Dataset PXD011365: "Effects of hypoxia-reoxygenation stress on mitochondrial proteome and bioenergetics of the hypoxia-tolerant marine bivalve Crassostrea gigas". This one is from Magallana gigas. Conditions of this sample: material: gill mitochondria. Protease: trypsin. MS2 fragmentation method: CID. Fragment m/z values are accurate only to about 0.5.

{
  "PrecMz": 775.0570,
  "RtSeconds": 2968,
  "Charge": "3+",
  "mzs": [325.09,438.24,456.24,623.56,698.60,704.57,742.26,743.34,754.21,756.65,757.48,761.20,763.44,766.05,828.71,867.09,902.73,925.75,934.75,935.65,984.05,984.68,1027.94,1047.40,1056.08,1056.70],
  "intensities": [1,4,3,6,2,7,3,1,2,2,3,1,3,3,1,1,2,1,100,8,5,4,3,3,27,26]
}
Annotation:
934.75,y17++
1056.08,y20++
704.57,y20+++
623.56,y17+++
984.05,y18++
438.24,b5-H2O
456.24,b5
1027.94,y19++
742.26,y21+++
Top candidate: VIGSVPDM[+15.9949]DAADTEKAVQVAYK
Match confidence: 60%
Also possible: something unlisted - 40%
Measured neutral mass: 2322.149 Da